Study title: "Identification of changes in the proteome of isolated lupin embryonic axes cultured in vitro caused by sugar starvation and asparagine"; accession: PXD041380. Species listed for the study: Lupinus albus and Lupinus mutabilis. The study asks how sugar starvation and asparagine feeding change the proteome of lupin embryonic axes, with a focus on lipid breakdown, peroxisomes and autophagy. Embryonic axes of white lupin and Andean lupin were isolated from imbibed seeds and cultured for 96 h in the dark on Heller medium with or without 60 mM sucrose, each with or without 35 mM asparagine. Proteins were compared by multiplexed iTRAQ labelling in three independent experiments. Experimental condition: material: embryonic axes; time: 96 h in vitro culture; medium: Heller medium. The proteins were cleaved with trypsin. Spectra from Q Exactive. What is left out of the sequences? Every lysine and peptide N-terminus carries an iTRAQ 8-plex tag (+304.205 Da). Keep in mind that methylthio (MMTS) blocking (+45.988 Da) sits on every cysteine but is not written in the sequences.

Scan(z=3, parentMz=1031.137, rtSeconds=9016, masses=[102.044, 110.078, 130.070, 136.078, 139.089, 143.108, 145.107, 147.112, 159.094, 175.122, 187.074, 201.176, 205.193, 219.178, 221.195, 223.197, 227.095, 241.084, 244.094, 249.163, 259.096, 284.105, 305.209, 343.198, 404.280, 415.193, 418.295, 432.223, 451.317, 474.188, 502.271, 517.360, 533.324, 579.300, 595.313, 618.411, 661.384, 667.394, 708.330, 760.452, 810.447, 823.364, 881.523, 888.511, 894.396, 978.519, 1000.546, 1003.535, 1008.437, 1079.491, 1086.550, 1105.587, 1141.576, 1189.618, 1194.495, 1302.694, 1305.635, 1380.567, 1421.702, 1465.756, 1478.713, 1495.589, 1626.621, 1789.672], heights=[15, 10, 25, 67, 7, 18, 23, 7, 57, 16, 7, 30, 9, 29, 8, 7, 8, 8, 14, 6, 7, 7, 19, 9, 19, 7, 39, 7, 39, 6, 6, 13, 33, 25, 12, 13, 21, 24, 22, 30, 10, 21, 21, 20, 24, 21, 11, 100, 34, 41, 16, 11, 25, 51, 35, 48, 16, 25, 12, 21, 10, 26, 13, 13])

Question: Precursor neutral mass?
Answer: In daltons, 3090.389, from (m/z − 1.00728) × 3.

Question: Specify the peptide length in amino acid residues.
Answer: Peptide length = 23 residues.

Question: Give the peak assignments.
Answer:
175.122 y1
432.223 y3
579.300 y4
708.330 y5
823.364 y6
894.396 y7
1008.437 y8
1079.491 y9
1194.495 y10
1380.567 y12
1495.589 y13
1626.621 y14
1789.672 y15
418.295 b1
533.324 b2
661.384 b3
760.452 b4
888.511 b5
1003.535 b6
1189.618 b7
1302.694 b8
1465.756 b9
415.193 y3-NH3
244.094 internal-DQ
136.078 Imm-Y
159.094 Imm-W

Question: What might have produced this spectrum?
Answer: LDQVQDWLYMDGEDANADEFQER (confidence 0.99)

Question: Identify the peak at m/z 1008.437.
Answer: m/z 1008.437 corresponds to y8, i.e. the last 8 residues (NADEFQER), charge 1+.

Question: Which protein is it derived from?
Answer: Putative Heat shock protein 70 family (Lalb_Chr22g0360831, A0A6A5N8J7, Lupinus albus), residues 704 to 726; it is shared, with other genes numbering 2.

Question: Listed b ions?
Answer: b1, b2, b3, b4, b5, b6, b7, b8 and b9.